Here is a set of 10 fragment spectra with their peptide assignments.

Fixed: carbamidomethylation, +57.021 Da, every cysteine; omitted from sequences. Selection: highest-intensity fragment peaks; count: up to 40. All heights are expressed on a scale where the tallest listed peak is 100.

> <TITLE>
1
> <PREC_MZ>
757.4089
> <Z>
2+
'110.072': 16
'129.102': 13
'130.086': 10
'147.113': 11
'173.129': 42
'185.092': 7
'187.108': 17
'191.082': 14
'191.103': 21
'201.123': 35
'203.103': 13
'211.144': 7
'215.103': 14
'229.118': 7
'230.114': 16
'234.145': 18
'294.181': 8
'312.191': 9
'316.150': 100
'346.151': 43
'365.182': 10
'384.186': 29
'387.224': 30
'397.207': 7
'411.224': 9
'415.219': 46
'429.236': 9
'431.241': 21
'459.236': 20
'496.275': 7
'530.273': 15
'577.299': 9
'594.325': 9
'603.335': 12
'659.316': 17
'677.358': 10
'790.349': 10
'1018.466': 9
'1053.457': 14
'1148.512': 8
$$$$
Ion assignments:
191.103 → y2
603.335 → y6
201.123 → b2
316.150 → b3
415.219 → b4
397.207 → b4-H2O
173.129 → a2
387.224 → a4
294.181 → int(IPT-H2O)
312.191 → int(IPT)
384.186 → int(PTAN)
594.325 → int(PTANPL)
Best candidate: TVDVIPTANPLTTTA, 0.90

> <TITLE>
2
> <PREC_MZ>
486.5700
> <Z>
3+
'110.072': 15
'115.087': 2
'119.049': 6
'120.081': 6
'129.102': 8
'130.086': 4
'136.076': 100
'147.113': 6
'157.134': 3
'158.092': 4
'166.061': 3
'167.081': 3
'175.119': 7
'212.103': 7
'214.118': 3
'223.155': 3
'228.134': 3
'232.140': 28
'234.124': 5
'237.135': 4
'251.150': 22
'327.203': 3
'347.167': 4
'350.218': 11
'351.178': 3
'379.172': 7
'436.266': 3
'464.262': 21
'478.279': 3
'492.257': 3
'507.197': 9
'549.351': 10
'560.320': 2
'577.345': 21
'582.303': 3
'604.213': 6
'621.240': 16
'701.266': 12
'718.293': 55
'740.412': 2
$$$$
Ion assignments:
175.119 → y1
232.140 → y2
347.167 → y3
507.197 → y4
621.240 → y5
718.293 → y6
251.150 → b2
350.218 → b3
464.262 → b4
577.345 → b5
740.412 → b6
158.092 → y1-NH3
604.213 → y5-NH3
701.266 → y6-NH3
560.320 → b5-NH3
223.155 → a2
436.266 → a4
549.351 → a5
212.103 → int(PN)
214.118 → int(VN)
228.134 → int(NL)
237.135 → int(HV)
327.203 → int(VNL)
351.178 → int(HVN)
110.072 → imm H
136.076 → imm Y
Best candidate: LHVNLYPNCDGR, 0.99

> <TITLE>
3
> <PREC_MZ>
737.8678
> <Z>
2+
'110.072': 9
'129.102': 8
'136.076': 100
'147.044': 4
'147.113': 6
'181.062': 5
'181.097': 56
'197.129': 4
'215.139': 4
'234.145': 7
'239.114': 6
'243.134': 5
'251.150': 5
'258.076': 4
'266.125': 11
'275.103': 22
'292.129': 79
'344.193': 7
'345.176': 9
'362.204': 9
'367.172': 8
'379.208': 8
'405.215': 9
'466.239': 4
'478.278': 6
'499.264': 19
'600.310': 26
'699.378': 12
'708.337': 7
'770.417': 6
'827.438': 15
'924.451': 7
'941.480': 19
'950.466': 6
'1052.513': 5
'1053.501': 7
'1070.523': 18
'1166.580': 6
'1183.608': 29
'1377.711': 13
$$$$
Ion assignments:
147.113 → y1
234.145 → y2
362.204 → y3
499.264 → y4
600.310 → y5
699.378 → y6
770.417 → y7
827.438 → y8
941.480 → y9
1070.523 → y10
1183.608 → y11
292.129 → b2
405.215 → b3
129.102 → y1-H2O
344.193 → y3-H2O
345.176 → y3-NH3
924.451 → y9-NH3
1052.513 → y10-H2O
1053.501 → y10-NH3
1166.580 → y11-NH3
275.103 → b2-NH3
215.139 → int(LE-CO)
239.114 → int(TH)
243.134 → int(LE)
266.125 → int(HQ)
367.172 → int(THQ)
466.239 → int(VTHQ)
110.072 → imm H
136.076 → imm Y
Best candidate: YQLENGAVTHQSK, 0.99

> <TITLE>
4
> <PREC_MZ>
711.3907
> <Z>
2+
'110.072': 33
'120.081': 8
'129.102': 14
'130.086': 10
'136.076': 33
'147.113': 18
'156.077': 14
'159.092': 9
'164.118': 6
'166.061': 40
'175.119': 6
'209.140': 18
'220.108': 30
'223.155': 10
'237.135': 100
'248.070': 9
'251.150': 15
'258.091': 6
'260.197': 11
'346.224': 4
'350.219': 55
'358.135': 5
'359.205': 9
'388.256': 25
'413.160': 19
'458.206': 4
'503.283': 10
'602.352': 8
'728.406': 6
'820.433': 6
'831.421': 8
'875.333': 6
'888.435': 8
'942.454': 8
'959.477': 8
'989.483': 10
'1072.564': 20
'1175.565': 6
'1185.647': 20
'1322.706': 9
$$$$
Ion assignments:
147.113 → y1
260.197 → y2
388.256 → y4
503.283 → y5
602.352 → y6
831.421 → y8
959.477 → y9
1072.564 → y10
1185.647 → y11
1322.706 → y12
237.135 → b2
350.219 → b3
820.433 → b7
129.102 → y1-H2O
130.086 → y1-NH3
942.454 → y9-NH3
209.140 → a2
223.155 → int(HL-CO)
251.150 → int(HL)
358.135 → int(QND)
110.072 → imm H
Best candidate: VHLLQNDVDGALK, 0.99

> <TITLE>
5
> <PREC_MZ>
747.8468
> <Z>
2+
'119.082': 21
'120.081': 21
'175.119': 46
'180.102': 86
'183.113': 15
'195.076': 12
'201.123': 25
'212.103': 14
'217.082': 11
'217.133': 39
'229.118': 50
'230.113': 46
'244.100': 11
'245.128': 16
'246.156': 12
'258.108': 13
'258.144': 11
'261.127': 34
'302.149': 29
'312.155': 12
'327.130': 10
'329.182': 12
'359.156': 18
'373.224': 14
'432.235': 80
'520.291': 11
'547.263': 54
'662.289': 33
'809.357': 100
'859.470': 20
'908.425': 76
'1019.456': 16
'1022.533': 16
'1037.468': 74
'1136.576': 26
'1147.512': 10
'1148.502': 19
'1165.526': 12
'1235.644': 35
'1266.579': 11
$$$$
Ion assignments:
175.119 → y1
246.156 → y2
432.235 → y3
547.263 → y4
662.289 → y5
809.357 → y6
908.425 → y7
1037.468 → y8
1165.526 → y9
1266.579 → y10
229.118 → b2
1019.456 → y8-H2O
1147.512 → y9-H2O
1148.502 → y9-NH3
312.155 → b3-H2O
201.123 → a2
212.103 → int(TQ-H2O)
217.082 → int(DT)
230.113 → int(TQ)
258.108 → int(QE)
359.156 → int(TQE)
120.081 → imm F
Best candidate: LDTQEVFDDWAR, 0.99

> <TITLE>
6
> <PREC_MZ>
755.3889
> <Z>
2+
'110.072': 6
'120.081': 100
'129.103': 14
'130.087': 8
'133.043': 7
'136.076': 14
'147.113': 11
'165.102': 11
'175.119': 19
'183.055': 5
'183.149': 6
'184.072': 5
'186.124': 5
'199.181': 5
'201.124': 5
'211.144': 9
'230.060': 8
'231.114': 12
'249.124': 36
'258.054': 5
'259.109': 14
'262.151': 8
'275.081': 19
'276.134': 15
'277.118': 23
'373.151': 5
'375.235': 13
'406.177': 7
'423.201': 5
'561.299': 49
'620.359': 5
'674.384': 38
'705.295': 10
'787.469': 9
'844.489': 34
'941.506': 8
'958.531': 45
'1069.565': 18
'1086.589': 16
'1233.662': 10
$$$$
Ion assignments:
175.119 → y1
262.151 → y2
375.235 → y3
561.299 → y5
674.384 → y6
787.469 → y7
844.489 → y8
958.531 → y9
1086.589 → y10
1233.662 → y11
277.118 → b2
941.506 → y9-NH3
1069.565 → y10-NH3
259.109 → b2-H2O
406.177 → b3-H2O
705.295 → b6-H2O
249.124 → a2
201.124 → int(LS)
276.134 → int(FQ)
423.201 → int(FFQ)
120.081 → imm F
Best candidate: EFFQNGLIGELSR, 0.99

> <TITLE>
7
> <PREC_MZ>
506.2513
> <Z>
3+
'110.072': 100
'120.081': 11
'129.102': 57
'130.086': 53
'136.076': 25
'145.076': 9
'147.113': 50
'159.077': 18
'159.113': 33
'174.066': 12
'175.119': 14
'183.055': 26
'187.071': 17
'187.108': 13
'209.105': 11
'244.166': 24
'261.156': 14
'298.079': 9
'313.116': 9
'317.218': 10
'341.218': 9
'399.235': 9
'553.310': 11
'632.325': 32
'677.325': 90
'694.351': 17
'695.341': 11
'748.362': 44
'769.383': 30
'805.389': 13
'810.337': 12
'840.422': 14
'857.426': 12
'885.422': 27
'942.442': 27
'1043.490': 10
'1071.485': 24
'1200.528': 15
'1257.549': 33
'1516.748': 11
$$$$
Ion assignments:
147.113 → y1
317.218 → y3
159.113 → y3++
632.325 → y6
769.383 → y7
840.422 → y8
399.235 → b3
677.325 → b5
748.362 → b6
885.422 → b7
942.442 → b8
1071.485 → b9
1200.528 → b10
1257.549 → b11
129.102 → y1-H2O
130.086 → y1-NH3
857.426 → a7
1043.490 → a9
1516.748 → parent
159.077 → int(DA-CO)
187.071 → int(DA)
209.105 → int(AH)
110.072 → imm H
136.076 → imm Y
Best candidate: REIYDAHGEEGLK, 0.99

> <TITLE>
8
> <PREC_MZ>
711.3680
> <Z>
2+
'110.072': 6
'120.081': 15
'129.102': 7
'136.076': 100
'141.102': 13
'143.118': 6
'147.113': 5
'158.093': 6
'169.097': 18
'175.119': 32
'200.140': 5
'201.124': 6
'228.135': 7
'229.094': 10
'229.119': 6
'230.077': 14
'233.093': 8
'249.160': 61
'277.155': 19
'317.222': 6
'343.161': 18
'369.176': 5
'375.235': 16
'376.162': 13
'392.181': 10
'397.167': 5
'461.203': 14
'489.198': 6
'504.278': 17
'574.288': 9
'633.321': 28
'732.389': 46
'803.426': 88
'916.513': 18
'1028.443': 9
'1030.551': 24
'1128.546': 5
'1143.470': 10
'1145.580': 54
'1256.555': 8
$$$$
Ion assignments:
175.119 → y1
375.235 → y3
504.278 → y4
633.321 → y5
732.389 → y6
803.426 → y7
916.513 → y8
1030.551 → y9
1145.580 → y10
277.155 → b2
392.181 → b3
158.093 → y1-NH3
1128.546 → y10-NH3
489.198 → b4-NH3
249.160 → a2
200.140 → int(NL-CO)
201.124 → int(SL)
228.135 → int(NL)
229.119 → int(LD)
230.077 → int(DN)
343.161 → int(LDN)
136.076 → imm Y
Best candidate: YLDNLAVEESLR, 0.99

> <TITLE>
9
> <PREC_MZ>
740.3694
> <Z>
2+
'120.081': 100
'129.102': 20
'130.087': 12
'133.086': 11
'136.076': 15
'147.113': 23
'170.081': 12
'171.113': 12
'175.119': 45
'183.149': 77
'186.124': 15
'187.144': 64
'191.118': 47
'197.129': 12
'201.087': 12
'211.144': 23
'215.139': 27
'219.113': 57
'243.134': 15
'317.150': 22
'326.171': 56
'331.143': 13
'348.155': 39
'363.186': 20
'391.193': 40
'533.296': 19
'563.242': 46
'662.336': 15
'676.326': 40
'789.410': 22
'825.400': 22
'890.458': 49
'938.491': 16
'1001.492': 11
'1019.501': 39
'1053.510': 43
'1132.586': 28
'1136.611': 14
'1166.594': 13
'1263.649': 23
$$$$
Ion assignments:
175.119 → y1
391.193 → y3
563.242 → y5
676.326 → y6
789.410 → y7
890.458 → y8
1019.501 → y9
1132.586 → y10
219.113 → b2
348.155 → b3
1001.492 → y9-H2O
191.118 → a2
171.113 → int(LG)
187.144 → int(TL-CO)
197.129 → int(TL-H2O)
201.087 → int(AE)
215.139 → int(TL)
243.134 → int(EL)
120.081 → imm F
Best candidate: FAELETLLGDTDR, 0.99

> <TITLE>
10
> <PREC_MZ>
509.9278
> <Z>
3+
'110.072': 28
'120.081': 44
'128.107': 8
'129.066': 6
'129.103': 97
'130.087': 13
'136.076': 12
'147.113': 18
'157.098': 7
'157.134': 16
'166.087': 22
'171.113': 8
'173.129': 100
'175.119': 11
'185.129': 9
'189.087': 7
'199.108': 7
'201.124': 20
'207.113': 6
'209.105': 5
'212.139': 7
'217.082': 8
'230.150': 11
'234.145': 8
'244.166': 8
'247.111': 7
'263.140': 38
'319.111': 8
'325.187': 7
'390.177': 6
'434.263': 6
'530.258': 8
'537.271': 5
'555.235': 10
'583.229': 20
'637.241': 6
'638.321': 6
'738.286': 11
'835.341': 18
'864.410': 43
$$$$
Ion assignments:
147.113 → y1
537.271 → y5
638.321 → y6
864.410 → y8
201.124 → b2
129.103 → y1-H2O
130.087 → y1-NH3
173.129 → a2
120.081 → imm F
Best candidate: SIFSTKPETGGFEK, 0.90

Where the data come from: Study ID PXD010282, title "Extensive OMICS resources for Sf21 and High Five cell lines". Species in the dataset: Spodoptera frugiperda and Trichoplusia ni. Digestion was done with trypsin. Where isotope peaks gave a fragment's charge, it was converted to its singly charged m/z.